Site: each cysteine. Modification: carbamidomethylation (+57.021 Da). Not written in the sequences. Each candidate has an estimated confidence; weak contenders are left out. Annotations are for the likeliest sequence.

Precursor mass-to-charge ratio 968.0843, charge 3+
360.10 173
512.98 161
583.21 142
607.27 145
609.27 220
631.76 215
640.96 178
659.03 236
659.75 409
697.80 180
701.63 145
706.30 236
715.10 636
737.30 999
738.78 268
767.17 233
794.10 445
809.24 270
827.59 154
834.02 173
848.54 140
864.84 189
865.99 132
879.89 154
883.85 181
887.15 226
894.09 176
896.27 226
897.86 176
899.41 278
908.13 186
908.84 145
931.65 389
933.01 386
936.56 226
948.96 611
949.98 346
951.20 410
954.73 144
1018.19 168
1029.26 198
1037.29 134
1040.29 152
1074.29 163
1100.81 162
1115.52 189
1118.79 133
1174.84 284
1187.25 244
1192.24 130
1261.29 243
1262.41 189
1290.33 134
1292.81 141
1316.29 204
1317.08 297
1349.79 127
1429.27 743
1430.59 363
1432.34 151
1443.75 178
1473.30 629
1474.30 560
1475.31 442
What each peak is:
- y11, 1261.29
- y13, 1473.30
- y13 2+, 737.30
- y14 2+, 794.10
- y16 2+, 908.13
- y23 2+, 1292.81
- b11 2+, 609.27
- b12, 1316.29
- b13, 1429.27
- b13 2+, 715.10
- b22 2+, 1192.24
- b13-H2O 2+, 706.30
- y11 isotope, 1262.41
- y13 isotope, 1474.30
Potential peptides:
- STEDDRPSAEEVLPDPSDEGEQENEK | leaning

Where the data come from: The origin of the sample is Ceratopteris richardii. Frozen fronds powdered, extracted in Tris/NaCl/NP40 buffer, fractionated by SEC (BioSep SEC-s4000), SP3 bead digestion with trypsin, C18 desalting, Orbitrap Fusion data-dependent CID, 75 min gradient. Sample conditions: run type: fraction series; material: frond extract; extract: native extract, size exclusion chromatography. Digestion enzyme: trypsin. Analysis was carried out on Orbitrap Fusion. Fragment tolerance: 0.5 m/z.